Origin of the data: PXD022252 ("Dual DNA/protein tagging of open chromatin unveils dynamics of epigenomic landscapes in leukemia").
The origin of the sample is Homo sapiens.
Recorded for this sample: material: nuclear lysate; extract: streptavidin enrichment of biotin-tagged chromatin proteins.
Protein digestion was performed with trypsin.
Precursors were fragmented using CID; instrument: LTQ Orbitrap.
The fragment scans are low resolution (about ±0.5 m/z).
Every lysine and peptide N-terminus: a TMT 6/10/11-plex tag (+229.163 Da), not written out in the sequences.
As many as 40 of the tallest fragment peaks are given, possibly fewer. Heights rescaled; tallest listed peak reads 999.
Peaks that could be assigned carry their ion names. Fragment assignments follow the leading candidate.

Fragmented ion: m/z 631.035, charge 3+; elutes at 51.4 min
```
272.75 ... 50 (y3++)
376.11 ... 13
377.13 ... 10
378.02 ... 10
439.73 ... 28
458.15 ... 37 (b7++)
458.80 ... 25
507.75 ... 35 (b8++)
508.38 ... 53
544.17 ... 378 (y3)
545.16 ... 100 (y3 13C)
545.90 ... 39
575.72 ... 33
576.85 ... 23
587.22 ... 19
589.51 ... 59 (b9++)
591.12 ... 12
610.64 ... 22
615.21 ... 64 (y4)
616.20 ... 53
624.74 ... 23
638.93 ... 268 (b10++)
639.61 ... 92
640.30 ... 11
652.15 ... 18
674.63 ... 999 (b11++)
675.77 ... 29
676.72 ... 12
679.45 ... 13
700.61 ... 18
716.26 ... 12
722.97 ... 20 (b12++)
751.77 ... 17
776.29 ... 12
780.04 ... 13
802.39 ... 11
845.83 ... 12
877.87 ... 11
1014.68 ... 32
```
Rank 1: ESDVGVVVYVAPAK (prob. 90%)
Elemental formula: C81[13C]8H145N17[15N]2O25
Calculated monoisotopic mass: 1890.0868 Da
From protein: Probable ATP-dependent RNA helicase DDX60-like (DDX60L, Q5H9U9)
Location: 785-798
Order not fixed by the main ion series: E1-V7, A13-K14